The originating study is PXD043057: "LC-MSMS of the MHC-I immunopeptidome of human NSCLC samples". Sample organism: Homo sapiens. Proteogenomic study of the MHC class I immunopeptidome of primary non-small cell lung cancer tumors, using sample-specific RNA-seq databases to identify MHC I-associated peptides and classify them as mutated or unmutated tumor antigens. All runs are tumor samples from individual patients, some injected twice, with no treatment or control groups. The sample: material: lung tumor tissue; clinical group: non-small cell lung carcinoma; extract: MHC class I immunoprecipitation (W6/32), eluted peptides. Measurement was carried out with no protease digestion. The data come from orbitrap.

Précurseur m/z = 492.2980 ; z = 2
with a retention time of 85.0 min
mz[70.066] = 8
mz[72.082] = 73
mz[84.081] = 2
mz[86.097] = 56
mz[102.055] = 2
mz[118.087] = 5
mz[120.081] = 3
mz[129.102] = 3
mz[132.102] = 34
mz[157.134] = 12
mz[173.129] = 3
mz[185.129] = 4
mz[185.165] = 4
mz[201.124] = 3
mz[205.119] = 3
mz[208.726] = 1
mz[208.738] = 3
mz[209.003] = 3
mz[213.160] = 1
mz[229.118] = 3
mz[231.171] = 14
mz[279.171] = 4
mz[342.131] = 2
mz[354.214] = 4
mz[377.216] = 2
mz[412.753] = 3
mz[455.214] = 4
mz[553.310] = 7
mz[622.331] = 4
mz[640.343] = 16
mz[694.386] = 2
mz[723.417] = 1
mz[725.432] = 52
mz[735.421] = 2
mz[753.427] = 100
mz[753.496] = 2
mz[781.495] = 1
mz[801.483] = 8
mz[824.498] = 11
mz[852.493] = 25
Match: KPNNVSIVL (0.98)
PTMs: none; Elemental formula: C44H78N12O13; Error: +0.3 ppm; Share of listed intensity explained: 84%; Backbone bonds with an ion: 4 of 8; From protein: Sperm equatorial segment protein 1 (SPESP1, Q6UW49); Location: 125-133; Precursor neutral mass: 982.581 Da; Residues whose order the peaks leave open: K1-V5
Ion assignments:
mz,ion
753.427,b7+
72.082,Imm-V
86.097,Imm-L/I
725.432,a7+
132.102,y1+
852.493,b8+
640.343,b6+
231.171,y2+
824.498,a8+
70.066,Imm-P
553.310,b5+
622.331,b6-H2O+
173.129,internal SI-CO
201.124,internal SI
735.421,b7-H2O+
377.216,b7++
84.081,Imm-K-NH3
213.160,y2-H2O+